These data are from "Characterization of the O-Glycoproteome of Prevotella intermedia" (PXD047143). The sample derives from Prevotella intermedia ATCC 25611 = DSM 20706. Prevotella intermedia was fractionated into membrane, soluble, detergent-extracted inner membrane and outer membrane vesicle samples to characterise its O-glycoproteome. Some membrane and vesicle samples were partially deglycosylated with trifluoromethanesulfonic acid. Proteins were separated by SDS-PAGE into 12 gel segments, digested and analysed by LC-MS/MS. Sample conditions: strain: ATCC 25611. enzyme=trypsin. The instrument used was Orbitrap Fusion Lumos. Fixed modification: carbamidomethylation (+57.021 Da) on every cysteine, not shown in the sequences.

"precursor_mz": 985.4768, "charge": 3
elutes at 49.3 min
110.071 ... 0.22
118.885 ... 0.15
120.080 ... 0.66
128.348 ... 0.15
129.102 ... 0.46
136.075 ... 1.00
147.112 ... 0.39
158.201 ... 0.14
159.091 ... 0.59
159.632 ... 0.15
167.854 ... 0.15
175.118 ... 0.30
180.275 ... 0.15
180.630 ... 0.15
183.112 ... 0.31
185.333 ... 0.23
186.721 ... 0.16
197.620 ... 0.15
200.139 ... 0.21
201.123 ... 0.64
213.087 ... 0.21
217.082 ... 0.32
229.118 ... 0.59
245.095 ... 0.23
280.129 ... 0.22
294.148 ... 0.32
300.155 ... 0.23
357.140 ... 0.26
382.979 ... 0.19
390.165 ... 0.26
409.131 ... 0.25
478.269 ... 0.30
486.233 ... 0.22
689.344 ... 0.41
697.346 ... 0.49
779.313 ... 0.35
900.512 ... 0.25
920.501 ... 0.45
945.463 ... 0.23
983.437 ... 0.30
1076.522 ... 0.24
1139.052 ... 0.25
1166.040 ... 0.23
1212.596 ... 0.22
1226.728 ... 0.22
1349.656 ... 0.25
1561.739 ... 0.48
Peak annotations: 110.07 = imm. H; 129.10 = y1-H2O+; 147.11 = y1+; 159.09 = imm. W; 201.12 = a2+; 229.12 = b2+; 294.15 = y2+; 300.16 = b3+; 357.14 = internal GSPD; 478.27 = y4+; 486.23 = b4+; 697.35 = y12++; 920.50 = b8+; 1349.66 = b13+; 1561.74 = b15+
Plausible peptides:
  DLAWIALHGPMGSPDPM(+15.99)QTNQSIAIM(+15.99)K: highly likely
Modifications: oxidation on M17 and oxidation on M26
Explained intensity: 41%
Cleavages seen: 9 of 26
Observed mass: 2953.409 Da